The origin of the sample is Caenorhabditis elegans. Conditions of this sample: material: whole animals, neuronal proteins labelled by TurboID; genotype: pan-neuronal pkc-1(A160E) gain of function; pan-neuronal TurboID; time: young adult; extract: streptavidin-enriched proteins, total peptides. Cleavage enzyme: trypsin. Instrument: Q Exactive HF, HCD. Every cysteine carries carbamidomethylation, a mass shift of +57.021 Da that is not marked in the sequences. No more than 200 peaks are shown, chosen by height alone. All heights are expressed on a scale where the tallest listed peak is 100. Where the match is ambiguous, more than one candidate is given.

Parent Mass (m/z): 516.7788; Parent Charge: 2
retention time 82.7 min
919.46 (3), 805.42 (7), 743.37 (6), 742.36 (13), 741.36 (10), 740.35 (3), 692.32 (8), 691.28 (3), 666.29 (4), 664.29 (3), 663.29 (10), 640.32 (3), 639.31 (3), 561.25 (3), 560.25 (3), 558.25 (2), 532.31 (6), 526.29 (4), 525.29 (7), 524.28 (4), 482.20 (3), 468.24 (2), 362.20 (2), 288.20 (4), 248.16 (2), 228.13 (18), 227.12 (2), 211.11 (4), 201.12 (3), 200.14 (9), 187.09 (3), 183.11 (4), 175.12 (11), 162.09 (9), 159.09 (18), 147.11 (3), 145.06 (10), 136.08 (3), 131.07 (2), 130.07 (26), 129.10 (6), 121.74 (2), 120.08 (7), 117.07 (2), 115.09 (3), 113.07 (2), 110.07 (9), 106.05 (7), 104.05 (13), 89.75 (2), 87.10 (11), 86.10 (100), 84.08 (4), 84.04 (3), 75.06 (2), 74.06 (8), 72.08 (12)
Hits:
- INICGLNTK: 0.99
Mods: only the fixed ones; Molecular formula: C43H77N13O14S; Mass error: -0.3 ppm; Share of listed intensity explained: 42%; Precursor neutral mass: 1031.543 Da; Stretches of unproven order: I3-C4, G5-L6
Peak annotations: y1 at 147.11, y2 at 248.16, y3 at 362.20, y5 at 532.31, y7 at 805.42, y8 at 919.46, b2 at 228.13, y1-H2O at 129.10, b2-NH3 at 211.11, a2 at 200.14, imm. T at 74.06, imm. K-NH3 at 84.08, imm. L/I at 86.10, imm. L/I iso1 at 87.10